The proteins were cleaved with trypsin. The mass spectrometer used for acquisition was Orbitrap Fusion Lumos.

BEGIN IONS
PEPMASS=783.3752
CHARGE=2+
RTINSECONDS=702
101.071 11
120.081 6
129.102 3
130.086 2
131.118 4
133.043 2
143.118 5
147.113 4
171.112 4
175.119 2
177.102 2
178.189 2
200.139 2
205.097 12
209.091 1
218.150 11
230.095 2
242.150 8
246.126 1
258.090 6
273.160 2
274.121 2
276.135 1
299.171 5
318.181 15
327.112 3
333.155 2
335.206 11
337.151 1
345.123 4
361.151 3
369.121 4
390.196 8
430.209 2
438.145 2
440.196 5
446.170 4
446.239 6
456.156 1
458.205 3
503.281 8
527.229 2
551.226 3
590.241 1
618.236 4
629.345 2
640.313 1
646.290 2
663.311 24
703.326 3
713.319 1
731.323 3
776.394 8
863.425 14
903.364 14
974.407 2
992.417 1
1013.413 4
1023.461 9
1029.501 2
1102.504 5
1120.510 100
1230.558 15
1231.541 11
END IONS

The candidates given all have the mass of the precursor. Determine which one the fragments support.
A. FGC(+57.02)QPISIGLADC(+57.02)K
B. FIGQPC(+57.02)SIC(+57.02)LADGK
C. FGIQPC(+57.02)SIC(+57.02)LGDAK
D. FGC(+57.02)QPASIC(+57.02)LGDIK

Best fit: C

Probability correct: 0.99
Assignments: y10 (1120.510); y6 (663.311); b3 (318.181); y11-H2O (1230.558); y8 (863.425); b2 (205.097); imm Q (101.071); y11-NH3 (1231.541); y2 (218.150); y9 (1023.461); y4 (390.196); internal-IQ (242.150); y7 (776.394); y5 (503.281); internal-PC(+57.02) (258.090); imm F (120.081); b4 (446.239); internal-GI-CO (143.118); y10-H2O (1102.504); internal-GIQ (299.171); internal-PC(+57.02)SIC(+57.02) (618.236); internal-C(+57.02)LGD (446.170); y1 (147.113); internal-PC(+57.02)S (345.123); internal-GI (171.112); y1-H2O (129.102); internal-PC(+57.02)SI (458.205); internal-PC(+57.02)SIC(+57.02)L (731.323); internal-C(+57.02)SI (361.151); b6 (703.326); internal-PC(+57.02)S-H2O (327.112); imm C(cam) (133.043); internal-IC(+57.02) (274.121); y6-NH3 (646.290); y1-NH3 (130.086); a2 (177.102); y2-H2O (200.139); internal-PC(+57.02)-CO (230.095); internal-IC(+57.02)-CO (246.126)